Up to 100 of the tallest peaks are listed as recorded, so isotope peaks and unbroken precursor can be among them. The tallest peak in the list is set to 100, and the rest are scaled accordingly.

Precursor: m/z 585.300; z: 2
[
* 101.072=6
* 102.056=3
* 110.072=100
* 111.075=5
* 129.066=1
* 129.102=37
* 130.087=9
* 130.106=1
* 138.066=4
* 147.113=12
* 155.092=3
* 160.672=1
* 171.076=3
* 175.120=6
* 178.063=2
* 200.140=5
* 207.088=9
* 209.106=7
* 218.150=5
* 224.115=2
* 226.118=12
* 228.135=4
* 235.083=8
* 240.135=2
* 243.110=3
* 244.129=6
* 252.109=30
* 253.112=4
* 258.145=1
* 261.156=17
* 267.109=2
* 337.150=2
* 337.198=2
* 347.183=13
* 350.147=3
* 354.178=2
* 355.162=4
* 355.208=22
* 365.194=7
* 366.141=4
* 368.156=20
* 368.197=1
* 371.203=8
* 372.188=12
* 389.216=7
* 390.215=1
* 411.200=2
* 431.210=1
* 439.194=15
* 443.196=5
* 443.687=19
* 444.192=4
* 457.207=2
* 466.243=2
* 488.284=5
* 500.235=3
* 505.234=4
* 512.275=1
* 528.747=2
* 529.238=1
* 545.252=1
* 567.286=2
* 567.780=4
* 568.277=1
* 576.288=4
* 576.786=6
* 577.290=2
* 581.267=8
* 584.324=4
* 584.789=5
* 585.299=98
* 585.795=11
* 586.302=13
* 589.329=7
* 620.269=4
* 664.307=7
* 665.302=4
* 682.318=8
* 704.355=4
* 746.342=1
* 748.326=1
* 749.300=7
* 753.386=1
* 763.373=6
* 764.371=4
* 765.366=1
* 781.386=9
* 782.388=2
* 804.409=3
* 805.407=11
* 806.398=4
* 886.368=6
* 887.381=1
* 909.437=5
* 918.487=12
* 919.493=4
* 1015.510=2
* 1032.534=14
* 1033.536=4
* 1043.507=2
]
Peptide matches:
  HNLTDTVQNK, 99%
Modified residues: none
Matched intensity: 67%
Source protein: A-kinase anchor protein 3 (AKAP3, O75969)
Protein positions: 762-771
Stretches of unproven order: none
Fragment assignments: 101.072 (Imm-Q); 110.072 (Imm-H); 111.075 (Imm-H iso1); 129.102 (y1-H2O); 130.087 (y1-NH3); 130.106 (y1-H2O iso1); 147.113 (y1); 200.140 (int(NL-CO)); 224.115 (a2); 228.135 (int(NL)); 235.083 (b2-NH3); 243.110 (int(QN)); 244.129 (y2-NH3); 252.109 (b2); 253.112 (b2 iso1); 261.156 (y2); 337.198 (a3); 347.183 (b3-H2O); 365.194 (b3); 371.203 (y3-H2O); 372.188 (y3-NH3); 389.216 (y3); 390.215 (y3 iso1); 466.243 (b4); 488.284 (y4); 576.288 (parent-H2O++); 576.786 (parent-NH3++); 577.290 (parent-NH3++ iso1); 581.267 (b5); 585.299 (parent++); 589.329 (y5); 664.307 (b6-H2O); 682.318 (b6); 704.355 (y6); 753.386 (a7); 763.373 (b7-H2O); 764.371 (b7-H2O iso1); 781.386 (b7); 782.388 (b7 iso1); 805.407 (y7); 909.437 (b8); 918.487 (y8); 919.493 (y8 iso1); 1015.510 (y9-NH3); 1032.534 (y9); 1033.536 (y9 iso1)

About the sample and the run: The origin of the sample is Homo sapiens. Sample details: material: ejaculated spermatozoa. Tandem mass spectra were obtained by HCD.